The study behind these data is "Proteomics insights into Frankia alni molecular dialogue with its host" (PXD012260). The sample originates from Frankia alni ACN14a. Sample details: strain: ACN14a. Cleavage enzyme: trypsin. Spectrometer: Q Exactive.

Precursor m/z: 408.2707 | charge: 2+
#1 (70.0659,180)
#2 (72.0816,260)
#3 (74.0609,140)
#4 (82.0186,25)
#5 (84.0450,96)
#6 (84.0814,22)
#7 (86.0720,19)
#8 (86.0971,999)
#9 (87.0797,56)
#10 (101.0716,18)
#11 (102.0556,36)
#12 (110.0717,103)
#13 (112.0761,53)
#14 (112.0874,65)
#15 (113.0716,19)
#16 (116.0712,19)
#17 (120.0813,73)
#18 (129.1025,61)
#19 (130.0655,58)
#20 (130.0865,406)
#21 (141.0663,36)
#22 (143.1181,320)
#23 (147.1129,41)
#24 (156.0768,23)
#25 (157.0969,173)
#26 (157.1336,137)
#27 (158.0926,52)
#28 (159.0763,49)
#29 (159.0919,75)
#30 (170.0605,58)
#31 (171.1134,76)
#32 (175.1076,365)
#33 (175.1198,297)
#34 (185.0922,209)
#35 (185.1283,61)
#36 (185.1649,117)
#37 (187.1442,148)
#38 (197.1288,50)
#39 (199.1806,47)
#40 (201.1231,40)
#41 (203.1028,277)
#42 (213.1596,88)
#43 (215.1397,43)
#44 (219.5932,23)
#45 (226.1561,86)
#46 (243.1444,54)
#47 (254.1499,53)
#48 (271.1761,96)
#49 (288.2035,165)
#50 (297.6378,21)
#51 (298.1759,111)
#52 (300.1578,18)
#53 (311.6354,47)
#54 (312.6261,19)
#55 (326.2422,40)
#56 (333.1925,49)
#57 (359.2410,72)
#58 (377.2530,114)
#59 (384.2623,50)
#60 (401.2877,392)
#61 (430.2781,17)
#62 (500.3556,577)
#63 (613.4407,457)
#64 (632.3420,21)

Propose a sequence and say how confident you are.
TTLVLLR - secure, 99%

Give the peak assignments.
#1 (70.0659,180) ?
#2 (72.0816,260) imm V
#3 (74.0609,140) a_1
#4 (82.0186,25) ?
#5 (84.0450,96) ?
#6 (84.0814,22) ?
#7 (86.0720,19) ?
#8 (86.0971,999) imm L/I
#9 (87.0797,56) ?
#10 (101.0716,18) ?
#11 (102.0556,36) ?
#12 (110.0717,103) ?
#13 (112.0761,53) ?
#14 (112.0874,65) imm R-NH3
#15 (113.0716,19) ?
#16 (116.0712,19) ?
#17 (120.0813,73) ?
#18 (129.1025,61) ?
#19 (130.0655,58) ?
#20 (130.0865,406) ?
#21 (141.0663,36) ?
#22 (143.1181,320) ?
#23 (147.1129,41) ?
#24 (156.0768,23) ?
#25 (157.0969,173) ?
#26 (157.1336,137) ?
#27 (158.0926,52) y_1-NH3
#28 (159.0763,49) ?
#29 (159.0919,75) ?
#30 (170.0605,58) ?
#31 (171.1134,76) ?
#32 (175.1076,365) a_2
#33 (175.1198,297) y_1
#34 (185.0922,209) b_2-H2O
#35 (185.1283,61) ?
#36 (185.1649,117) LV-CO internal
#37 (187.1442,148) TL-CO internal
#38 (197.1288,50) TL-H2O internal
#39 (199.1806,47) ?
#40 (201.1231,40) ?
#41 (203.1028,277) b_2
#42 (213.1596,88) LV internal
#43 (215.1397,43) TL internal
#44 (219.5932,23) ?
#45 (226.1561,86) ?
#46 (243.1444,54) ?
#47 (254.1499,53) ?
#48 (271.1761,96) y_2-NH3
#49 (288.2035,165) y_2
#50 (297.6378,21) ?
#51 (298.1759,111) b_3-H2O
#52 (300.1578,18) ?
#53 (311.6354,47) ?
#54 (312.6261,19) ?
#55 (326.2422,40) LVL internal
#56 (333.1925,49) ?
#57 (359.2410,72) ?
#58 (377.2530,114) ?
#59 (384.2623,50) y_3-NH3
#60 (401.2877,392) y_3
#61 (430.2781,17) ?
#62 (500.3556,577) y_4
#63 (613.4407,457) y_5
#64 (632.3420,21) ?

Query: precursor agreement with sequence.
Calculation gives m/z 408.2711, hence an error of -1.0 ppm.